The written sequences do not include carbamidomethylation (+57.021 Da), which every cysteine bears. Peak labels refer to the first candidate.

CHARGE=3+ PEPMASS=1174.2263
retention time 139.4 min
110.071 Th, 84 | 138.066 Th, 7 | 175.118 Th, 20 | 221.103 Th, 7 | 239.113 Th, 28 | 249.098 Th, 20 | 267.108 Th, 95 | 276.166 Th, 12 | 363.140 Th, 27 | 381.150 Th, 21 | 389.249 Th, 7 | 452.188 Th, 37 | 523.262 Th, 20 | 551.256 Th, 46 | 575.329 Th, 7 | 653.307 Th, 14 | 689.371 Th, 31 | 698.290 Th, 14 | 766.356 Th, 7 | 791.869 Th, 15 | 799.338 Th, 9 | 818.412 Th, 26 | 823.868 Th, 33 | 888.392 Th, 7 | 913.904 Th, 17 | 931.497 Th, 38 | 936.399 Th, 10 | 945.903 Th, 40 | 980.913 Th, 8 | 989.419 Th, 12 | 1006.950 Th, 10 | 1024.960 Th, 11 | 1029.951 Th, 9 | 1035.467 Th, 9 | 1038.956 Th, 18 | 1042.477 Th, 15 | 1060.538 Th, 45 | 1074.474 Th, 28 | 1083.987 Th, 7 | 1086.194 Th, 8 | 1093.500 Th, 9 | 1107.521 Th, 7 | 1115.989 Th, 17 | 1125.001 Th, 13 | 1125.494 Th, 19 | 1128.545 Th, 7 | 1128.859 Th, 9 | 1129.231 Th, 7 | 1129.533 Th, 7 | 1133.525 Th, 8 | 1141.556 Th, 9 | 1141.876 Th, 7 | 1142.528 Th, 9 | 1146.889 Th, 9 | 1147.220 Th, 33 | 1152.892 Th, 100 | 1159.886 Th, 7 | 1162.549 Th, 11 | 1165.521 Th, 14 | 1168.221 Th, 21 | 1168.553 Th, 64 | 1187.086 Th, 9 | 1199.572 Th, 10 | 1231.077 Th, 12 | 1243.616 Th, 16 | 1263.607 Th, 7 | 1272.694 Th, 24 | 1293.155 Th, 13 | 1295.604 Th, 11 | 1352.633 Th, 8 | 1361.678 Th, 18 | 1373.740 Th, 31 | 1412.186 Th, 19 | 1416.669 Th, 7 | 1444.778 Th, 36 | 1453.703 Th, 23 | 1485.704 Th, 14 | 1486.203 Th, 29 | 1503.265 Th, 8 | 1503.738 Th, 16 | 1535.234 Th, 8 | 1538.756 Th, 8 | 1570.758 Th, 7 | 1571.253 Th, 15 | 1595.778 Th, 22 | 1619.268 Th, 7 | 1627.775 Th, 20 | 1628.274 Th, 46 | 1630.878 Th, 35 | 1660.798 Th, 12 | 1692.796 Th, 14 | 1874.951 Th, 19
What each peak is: 175.118 is y1 +R; 276.166 is y2 +T; 389.249 is y3 +I; 575.329 is y4 +W; 689.371 is y5 +N; 818.412 is y6 +E; 931.497 is y7 +I; 1060.538 is y8 +E; 1272.694 is y10 +VL; 1373.740 is y11 +T; 1444.778 is y12 +A; 1630.878 is y14 +SV; 1874.951 is y16 +ED; 1243.616 is y21++; 1293.155 is y22++ +V; 1361.678 is y23++ +H; 1412.186 is y24++ +T; 1485.704 is y25++ +M[+15.9949]; 1535.234 is y26++ +V; 1570.758 is y27++ +A; 1627.775 is y28++ +N; 1128.545 is y29+++ +E; 267.108 is b2 +HE; 381.150 is b3 +N; 452.188 is b4 +A; 551.256 is b5 +V; 698.290 is b6 +M[+15.9949]; 799.338 is b7 +T; 936.399 is b8 +H; 1035.467 is b9 +V; 653.307 is b11++ +NR; 766.356 is b13++ +PE; 823.868 is b14++ +D; 888.392 is b15++ +E; 945.903 is b16++ +D; 989.419 is b17++ +S; 1038.956 is b18++ +V; 1074.474 is b19++ +A; 1125.001 is b20++ +T; 1231.077 is b22++ +VL; 1295.604 is b23++ +E; 1416.669 is b25++ +IE; 1595.778 is y28-CH4SO++; 1619.268 is y28-NH3++; 249.098 is b2-H2O; 363.140 is b3-H2O; 980.913 is b17-NH3++; 1029.951 is b18-H2O++; 1115.989 is b20-H2O++; 1165.521 is b21-H2O++; 239.113 is a2; 523.262 is a5; 1152.892 is p-CH4SO+++; 1168.221 is p-H2O+++; 1168.553 is p-NH3+++; 110.071 is imm H; 1125.494 is b20++ 13C; 1486.203 is y25++ 13C; 1571.253 is y27++ 13C; 1628.274 is y28++ 13C
Candidates:
  HENAVM[+15.9949]THVNRPEDEDSVATVLEIENWITR - 99%
Mods: oxidation on M6; Molecular formula: C149H234N44O53S; Explained intensity: 81%; Bond coverage: 26 of 29; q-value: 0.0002; Precursor neutral mass: 3519.657 Da

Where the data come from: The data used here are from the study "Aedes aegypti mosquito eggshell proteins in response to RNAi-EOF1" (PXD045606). Source organism: Aedes aegypti aegypti. The enzyme used for digestion was trypsin. Spectra were acquired on Q Exactive Plus.